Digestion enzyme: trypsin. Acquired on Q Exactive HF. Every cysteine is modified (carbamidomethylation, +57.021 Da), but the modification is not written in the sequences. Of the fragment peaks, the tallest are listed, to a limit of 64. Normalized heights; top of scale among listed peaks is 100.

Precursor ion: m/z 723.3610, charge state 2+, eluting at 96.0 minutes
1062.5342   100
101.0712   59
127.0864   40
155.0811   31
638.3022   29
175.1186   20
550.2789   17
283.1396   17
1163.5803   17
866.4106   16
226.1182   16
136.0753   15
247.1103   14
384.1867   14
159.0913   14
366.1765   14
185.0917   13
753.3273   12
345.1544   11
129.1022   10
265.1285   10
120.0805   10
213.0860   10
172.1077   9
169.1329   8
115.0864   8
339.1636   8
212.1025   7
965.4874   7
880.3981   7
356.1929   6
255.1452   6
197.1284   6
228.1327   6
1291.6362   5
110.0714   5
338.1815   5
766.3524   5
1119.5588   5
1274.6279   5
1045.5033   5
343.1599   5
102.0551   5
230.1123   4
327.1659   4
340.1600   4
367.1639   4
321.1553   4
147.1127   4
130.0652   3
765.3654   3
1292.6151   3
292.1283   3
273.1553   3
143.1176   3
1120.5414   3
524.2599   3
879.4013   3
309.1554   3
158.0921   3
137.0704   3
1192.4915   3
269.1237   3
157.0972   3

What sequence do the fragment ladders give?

The precursor sits at m/z 723.3610 with charge 2+, so the neutral mass is 1444.707 Da.

Beginning at water plus a proton (19.018), read the y ions from the C-terminus:
y1 175.1186: +156.1008 = R
y2 338.1815: +163.0629 = Y
y3 524.2599: +186.0784 = W
y4 638.3022: +114.0423 = N
y5 753.3273: +115.0251 = D
y6 866.4106: +113.0833 = L/I
y7 965.4874: +99.0768 = V
y8 1062.5342: +97.0468 = P
y9 1163.5803: +101.0461 = T
y10 1291.6362: +128.0559 = Q
Delta mass, final y ion to intact peptide (MH+): 154.08 = a gap consistent with G + P

b series, reading in from the N-terminus, initial value a proton (1.007):
b2 155.0811: +154.0738 = a gap consistent with G + P
b3 283.1396: +128.0585 = Q
b4 384.1867: +101.0471 = T

Putting the steps together: {154.0738}QTPVLDNWYR. This is not a full sequence. Read L as L or I.

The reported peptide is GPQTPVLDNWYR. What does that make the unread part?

154.0738 Da is GP, whose residues add up to 154.074.
Total: 1444.710 Da calculated, 1444.707 Da from the precursor.

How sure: 99%
Peak labels: 101.0712 is Imm-Q | 127.0864 is a2 | 136.0753 is Imm-Y | 137.0704 is b2-H2O | 155.0811 is b2 | 158.0921 is y1-NH3 | 159.0913 is Imm-W | 169.1329 is int. PV-CO | 175.1186 is y1 | 197.1284 is int. PV | 212.1025 is int. QT-H2O | 226.1182 is int. PQ | 230.1123 is int. QT | 255.1452 is a3 | 265.1285 is b3-H2O | 283.1396 is b3 | 309.1554 is int. PQT-H2O | 321.1553 is y2-NH3 | 327.1659 is int. PQT | 338.1815 is y2 | 343.1599 is int. LDN | 356.1929 is a4 | 366.1765 is b4-H2O | 367.1639 is b4-NH3 | 384.1867 is b4 | 524.2599 is y3 | 638.3022 is y4 | 753.3273 is y5 | 866.4106 is y6 | 965.4874 is y7 | 1045.5033 is y8-NH3 | 1062.5342 is y8 | 1163.5803 is y9 | 1291.6362 is y10